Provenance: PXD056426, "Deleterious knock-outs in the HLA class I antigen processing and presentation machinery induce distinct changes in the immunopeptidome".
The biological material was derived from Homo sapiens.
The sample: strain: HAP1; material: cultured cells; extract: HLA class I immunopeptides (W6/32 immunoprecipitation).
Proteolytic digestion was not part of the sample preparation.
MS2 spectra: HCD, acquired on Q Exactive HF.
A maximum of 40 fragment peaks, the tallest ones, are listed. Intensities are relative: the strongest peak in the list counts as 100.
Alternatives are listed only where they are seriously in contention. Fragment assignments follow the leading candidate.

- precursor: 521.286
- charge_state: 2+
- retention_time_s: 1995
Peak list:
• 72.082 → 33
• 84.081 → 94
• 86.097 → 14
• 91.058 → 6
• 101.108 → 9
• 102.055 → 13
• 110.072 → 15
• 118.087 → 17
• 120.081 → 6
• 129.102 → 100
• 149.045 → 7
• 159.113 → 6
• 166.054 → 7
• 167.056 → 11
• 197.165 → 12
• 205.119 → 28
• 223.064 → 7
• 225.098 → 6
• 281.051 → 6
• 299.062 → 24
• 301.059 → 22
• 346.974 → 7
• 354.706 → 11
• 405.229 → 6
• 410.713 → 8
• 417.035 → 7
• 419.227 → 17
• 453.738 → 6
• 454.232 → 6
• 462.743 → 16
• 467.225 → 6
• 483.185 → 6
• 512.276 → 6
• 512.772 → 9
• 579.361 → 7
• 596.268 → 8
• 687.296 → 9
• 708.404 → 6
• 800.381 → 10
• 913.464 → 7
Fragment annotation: K-NH3 immonium 84.081 | V immonium 72.082 | y2 205.119 | b7²⁺ 419.227 | y1 118.087 | b8²⁺ 462.743 | H immonium 110.072 | L/I immonium 86.097 | E immonium 102.055 | b6²⁺ 354.706 | y7 800.381 | prec-NH3²⁺ 512.772 | a1 101.108 | y6 687.296 | b7-NH3²⁺ 410.713 | b5 579.361 | y8 913.464 | b8-NH3²⁺ 454.232 | internal-SHEE 483.185 | b8-H2O²⁺ 453.738 | prec-H2O²⁺ 512.276 | internal-LSHE 467.225 | b6 708.404
Putative peptide: KLLSHEESV
Confidence: 99%
Runners-up: none close
Theoretical neutral mass: 1040.5502 Da
Explained intensity: 59%
Cleavages seen: 7 of 8
Observed mass: 1040.557 Da